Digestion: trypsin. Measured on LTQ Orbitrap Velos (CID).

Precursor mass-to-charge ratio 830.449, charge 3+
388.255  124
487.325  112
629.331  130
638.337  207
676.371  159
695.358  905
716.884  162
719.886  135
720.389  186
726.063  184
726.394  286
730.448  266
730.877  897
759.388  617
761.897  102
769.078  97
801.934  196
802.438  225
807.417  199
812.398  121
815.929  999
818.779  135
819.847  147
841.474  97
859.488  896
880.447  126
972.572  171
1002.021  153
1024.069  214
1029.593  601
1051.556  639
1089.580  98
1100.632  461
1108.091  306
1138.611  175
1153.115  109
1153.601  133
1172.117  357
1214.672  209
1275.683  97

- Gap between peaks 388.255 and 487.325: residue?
  With a residue mass of 99.068, valine (V) matches the gap of 99.070.

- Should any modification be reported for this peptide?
  Yes, as follows: deamidation on Q8.

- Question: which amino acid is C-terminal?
  Residue: lysine (K).

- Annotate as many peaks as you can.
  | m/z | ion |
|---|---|
| 388.255 | y3+ |
| 487.325 | y4+ |
| 730.448 | y7+ |
| 859.488 | y8+ |
| 972.572 | y9+ |
| 1029.593 | y10+ |
| 1100.632 | y11+ |
| 1214.672 | y12+ |
| 676.371 | y13++ |
| 719.886 | y14++ |
| 1024.069 | y19++ |
| 726.063 | y20+++ |
| 1153.115 | y21++ |
| 769.078 | y21+++ |
| 1138.611 | b10+ |
| 1275.683 | b11+ |
| 638.337 | b11++ |
| 695.358 | b12++ |
| 730.877 | b13++ |
| 759.388 | b14++ |
| 815.929 | b15++ |
| 880.447 | b16++ |
| 1002.021 | b19++ |
| 1051.556 | b20++ |
| 1108.091 | b21++ |
| 1172.117 | b22++ |
| 841.474 | y8-H2O+ |
| 629.331 | b11-H2O++ |
| 807.417 | b15-NH3++ |
| 720.389 | y14++ 13C |
| 726.394 | y20+++ 13C |

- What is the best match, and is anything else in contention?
  ALEEPLRQ[+0.9840]ISHNAGLEGSVVLQK (prob. 90%)